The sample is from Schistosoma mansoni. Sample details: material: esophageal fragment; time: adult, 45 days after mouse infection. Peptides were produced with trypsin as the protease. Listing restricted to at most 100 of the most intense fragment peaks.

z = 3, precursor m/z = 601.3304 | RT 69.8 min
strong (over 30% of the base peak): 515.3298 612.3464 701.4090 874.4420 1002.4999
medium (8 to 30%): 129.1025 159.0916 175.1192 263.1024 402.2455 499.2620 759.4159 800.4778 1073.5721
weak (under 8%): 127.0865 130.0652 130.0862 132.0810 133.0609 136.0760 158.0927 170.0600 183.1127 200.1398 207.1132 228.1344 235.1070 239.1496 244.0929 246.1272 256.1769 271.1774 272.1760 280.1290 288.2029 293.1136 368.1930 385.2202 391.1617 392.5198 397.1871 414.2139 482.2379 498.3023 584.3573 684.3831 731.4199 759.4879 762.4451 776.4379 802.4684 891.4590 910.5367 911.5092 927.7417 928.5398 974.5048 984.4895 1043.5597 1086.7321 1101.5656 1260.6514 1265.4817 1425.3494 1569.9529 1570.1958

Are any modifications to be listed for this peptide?
No, none.

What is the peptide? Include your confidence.
VRQDLFDQVWINLR
Match probability: 0.99

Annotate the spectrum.
| m/z | ion |
|---|---|
| 158.0927 | y(1)-NH3 |
| 159.0916 | imm. W |
| 175.1192 | y(1) |
| 200.1398 | internal QV-CO |
| 228.1344 | internal QV |
| 235.1070 | internal FD-CO |
| 239.1496 | b(2)-NH3 |
| 244.0929 | internal QD |
| 256.1769 | b(2) |
| 263.1024 | internal FD |
| 271.1774 | y(2)-NH3 |
| 288.2029 | y(2) |
| 385.2202 | y(3)-NH3 |
| 391.1617 | internal FDQ |
| 402.2455 | y(3) |
| 414.2139 | internal QVW |
| 482.2379 | b(4)-NH3 |
| 498.3023 | y(4)-NH3 |
| 499.2620 | b(4) |
| 515.3298 | y(4) |
| 612.3464 | b(5) |
| 684.3831 | y(5)-NH3 |
| 701.4090 | y(5) |
| 731.4199 | a(6) |
| 759.4159 | b(6) |
| 800.4778 | y(6) |
| 874.4420 | b(7) |
| 911.5092 | y(7)-NH3 |
| 928.5398 | y(7) |
| 974.5048 | a(8) |
| 984.4895 | b(8)-H2O |
| 1002.4999 | b(8) |
| 1043.5597 | y(8) |
| 1073.5721 | a(9) |
| 1101.5656 | b(9) |

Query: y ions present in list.
y1, y2, y3, y4, y5, y6, y7 and y8.